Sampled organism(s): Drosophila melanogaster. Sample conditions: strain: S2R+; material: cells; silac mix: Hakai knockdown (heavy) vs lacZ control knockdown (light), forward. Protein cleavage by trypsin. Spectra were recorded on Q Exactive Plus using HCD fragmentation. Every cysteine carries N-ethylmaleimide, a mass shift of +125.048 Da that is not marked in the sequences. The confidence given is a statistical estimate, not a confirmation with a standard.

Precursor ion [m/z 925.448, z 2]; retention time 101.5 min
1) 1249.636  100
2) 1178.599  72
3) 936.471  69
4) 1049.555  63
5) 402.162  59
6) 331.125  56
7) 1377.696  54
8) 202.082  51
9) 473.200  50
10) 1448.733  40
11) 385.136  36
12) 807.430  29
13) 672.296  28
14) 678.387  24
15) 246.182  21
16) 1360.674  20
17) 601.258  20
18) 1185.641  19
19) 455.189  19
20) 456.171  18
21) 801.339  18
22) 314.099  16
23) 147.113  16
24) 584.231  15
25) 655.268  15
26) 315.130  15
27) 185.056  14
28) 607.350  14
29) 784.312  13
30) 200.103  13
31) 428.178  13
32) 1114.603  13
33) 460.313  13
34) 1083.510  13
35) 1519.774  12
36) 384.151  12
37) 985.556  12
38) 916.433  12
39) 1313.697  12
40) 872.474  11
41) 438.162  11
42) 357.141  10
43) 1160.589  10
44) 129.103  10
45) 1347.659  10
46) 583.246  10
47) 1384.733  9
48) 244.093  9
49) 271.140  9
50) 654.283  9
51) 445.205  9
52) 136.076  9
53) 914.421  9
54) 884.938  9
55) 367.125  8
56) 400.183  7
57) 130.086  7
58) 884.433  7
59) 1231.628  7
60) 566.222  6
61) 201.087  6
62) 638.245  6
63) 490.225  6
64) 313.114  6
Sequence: SNEAAQAEIEEAM[Oxidation]TIVK (99%)
Modifications: oxidation on M13 | Intensity explained: 92% | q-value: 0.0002 | Protein match: Splicing factor SRp54 (Srp54, O61646) | Position in protein: 246-262 | Species: Drosophila melanogaster | Residues whose order the peaks leave open: S1-N2, T14-I15
What each peak is:
129.10: y1-18
130.09: y1-17
147.11: y1
185.06: b2-17
200.10: internal-AQ
201.09: internal-EA
202.08: b2
244.09: internal-NE
246.18: y2
271.14: internal-AAQ
313.11: b3-18
314.10: b3-17
315.13: internal-NEA
331.13: b3
384.15: b4-18
385.14: b4-17
400.18: internal-EAAQ
402.16: b4
445.21: a5
455.19: b5-18
456.17: b5-17
460.31: y4
473.20: b5
583.25: b6-18
584.23: b6-17
601.26: b6
607.35: y5
654.28: b7-18
655.27: b7-17
672.30: b7
678.39: y6
784.31: b8-17
801.34: b8
807.43: y7
872.47: y8-64
914.42: b9
916.43: precursor-18^2
936.47: y8
985.56: y9-64
1049.56: y9
1114.60: y10-64
1160.59: y10-18
1178.60: y10
1185.64: y11-64
1231.63: y11-18
1249.64: y11
1313.70: y12-64
1360.67: y12-17
1377.70: y12
1384.73: y13-64
1448.73: y13
1519.77: y14